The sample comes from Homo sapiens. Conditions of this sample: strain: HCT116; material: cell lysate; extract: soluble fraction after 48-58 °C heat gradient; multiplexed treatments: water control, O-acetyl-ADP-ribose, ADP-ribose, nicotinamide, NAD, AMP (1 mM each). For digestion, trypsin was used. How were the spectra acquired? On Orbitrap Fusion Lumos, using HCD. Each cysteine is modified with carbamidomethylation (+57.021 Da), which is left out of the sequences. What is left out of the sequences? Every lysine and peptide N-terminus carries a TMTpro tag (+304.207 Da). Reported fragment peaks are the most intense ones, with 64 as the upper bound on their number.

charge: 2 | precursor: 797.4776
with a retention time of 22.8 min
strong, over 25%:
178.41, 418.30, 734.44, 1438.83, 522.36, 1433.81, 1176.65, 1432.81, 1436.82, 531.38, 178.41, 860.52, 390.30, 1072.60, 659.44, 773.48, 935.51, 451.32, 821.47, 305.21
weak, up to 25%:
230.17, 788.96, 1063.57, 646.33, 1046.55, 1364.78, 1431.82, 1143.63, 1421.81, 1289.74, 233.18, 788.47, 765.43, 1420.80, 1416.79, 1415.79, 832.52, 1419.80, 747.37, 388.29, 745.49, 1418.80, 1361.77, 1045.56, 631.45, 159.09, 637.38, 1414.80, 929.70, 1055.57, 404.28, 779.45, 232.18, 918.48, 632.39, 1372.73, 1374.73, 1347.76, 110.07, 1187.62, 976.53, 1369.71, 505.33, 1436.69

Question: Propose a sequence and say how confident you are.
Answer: ILQNSPDAK
P(correct): 99%

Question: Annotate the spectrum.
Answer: 451.32: y1 +K | 522.36: y2 +A | 637.38: y3 +D | 734.44: y4 +P | 821.47: y5 +S | 935.51: y6 +N | 1063.57: y7 +Q | 1176.65: y8 +L | 418.30: b1 +I | 531.38: b2 +L | 659.44: b3 +Q | 773.48: b4 +N | 860.52: b5 +S | 1072.60: b7 +PD | 1143.63: b8 +A | 505.33: y2-NH3 | 918.48: y6-NH3 | 1045.56: y7-H2O | 1046.55: y7-NH3 | 1055.57: b7-NH3 | 390.30: a1 | 631.45: a3 | 745.49: a4 | 832.52: a5 | 788.47: parent-H2O^2 | 788.96: parent-NH3^2 | 305.21: cleaved tag

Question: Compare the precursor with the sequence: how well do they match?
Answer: The calculated m/z equals 797.4764; accordingly, the error equals +1.5 ppm.

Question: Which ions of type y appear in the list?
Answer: y1, y2, y3, y4, y5, y6, y7 and y8.